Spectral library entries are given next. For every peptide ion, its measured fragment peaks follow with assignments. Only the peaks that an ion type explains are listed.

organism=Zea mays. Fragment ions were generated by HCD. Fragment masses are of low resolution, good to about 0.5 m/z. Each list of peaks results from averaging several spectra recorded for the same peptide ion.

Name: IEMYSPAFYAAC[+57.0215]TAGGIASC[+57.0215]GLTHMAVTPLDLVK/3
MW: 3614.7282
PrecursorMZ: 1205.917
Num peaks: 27
215.16 271 a2+
243.17 999 b2+
359.32 205 y3+
374.22 230 b3+
474.38 152 y4+
684.49 681 y6+
685.50 292 y6+ 13C
785.58 374 y7+
786.54 194 y7+ 13C
871.66 148 y16++
884.61 154 y8+
954.67 122 y18-H2O++
955.70 299 y9+
956.66 179 y9+ 13C
1020.92 293 y20++
1086.67 204 y10+
1087.69 135 y10+ 13C
1106.99 197 y22++
1186.99 201 y23++
1222.52 361 y24++
1258.04 318 y25++
1413.15 190 y27++
1497.22 376 y29++
1741.85 128 y16+
1742.95 150 y33-H2O++
1813.13 152 y17+
1814.01 164 y17+ 13C
Assignment confidence: 99%

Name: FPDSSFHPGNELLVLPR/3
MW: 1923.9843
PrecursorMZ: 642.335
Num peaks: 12
272.22 205 y2+
484.43 390 y4+
554.51 322 y10++
597.50 449 y5+
598.51 124 y5+ 13C
710.62 241 y6+
790.49 105 a7+
841.16 623 y15++
953.66 132 y8+
1010.68 192 y9+
1107.76 999 y10+
1108.73 413 y10+ 13C
Assignment confidence: 99%